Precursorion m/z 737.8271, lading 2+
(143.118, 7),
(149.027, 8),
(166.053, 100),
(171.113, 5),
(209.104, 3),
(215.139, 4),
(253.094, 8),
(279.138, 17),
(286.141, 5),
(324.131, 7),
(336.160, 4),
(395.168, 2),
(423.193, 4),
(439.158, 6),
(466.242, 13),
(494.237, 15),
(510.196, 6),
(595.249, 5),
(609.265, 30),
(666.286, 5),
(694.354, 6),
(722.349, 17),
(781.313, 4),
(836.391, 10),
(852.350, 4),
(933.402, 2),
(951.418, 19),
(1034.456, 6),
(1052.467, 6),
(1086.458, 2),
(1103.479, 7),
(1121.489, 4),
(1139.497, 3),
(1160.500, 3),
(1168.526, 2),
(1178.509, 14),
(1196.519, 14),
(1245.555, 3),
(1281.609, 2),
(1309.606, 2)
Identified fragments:
a(2)+: 143.12
y(1)+: 166.05
b(2)+: 171.11
internal AH: 209.10
y(2)-CH4SO+: 215.14
internal HD: 253.09
y(2)+: 279.14
b(3)+: 286.14
internal DAH: 324.13
y(3)+: 336.16
internal ADAH: 395.17
y(4)+: 423.19
internal DAHD: 439.16
a(5)+: 466.24
b(5)+: 494.24
b(6)+: 609.27
a(7)+: 694.35
b(7)+: 722.35
b(8)+: 836.39
b(9)-H2O+: 933.40
b(9)+: 951.42
b(10)-H2O+: 1034.46
b(10)+: 1052.47
b(11)-H2O+: 1121.49
b(11)+: 1139.50
a(12)+: 1168.53
b(12)-H2O+: 1178.51
b(12)+: 1196.52
a(13)+: 1281.61
b(13)+: 1309.61
Proposed peptides:
#1 VADAHDLNDTSGIM[Oxidation] (99%)
Molecular formula: C59H95N17O25S
Calculated mass: 1473.6406 Da
Mass error: -0.6 ppm
Cleavages seen: 11 of 13
Source protein: Cytochrome b-c1 complex subunit 1, mitochondrial (ucr-1, P98080)

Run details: Organism: Caenorhabditis elegans. Experimental condition: strain: syp-4::ha(ie29); gfp::cosa-1(meIs8); genotype: HA-tagged SYP-4, GFP-tagged COSA-1; material: meiotic nuclei from germline; time: young adult (48 hours after L1); medium: peptone-enriched nematode growth medium with E. coli OP50; treatment: bait: anti-HA antibody (SYP-4::HA); extract: anti-HA immunoprecipitation, in-gel digestion. Peptides were generated by digestion with chymotrypsin.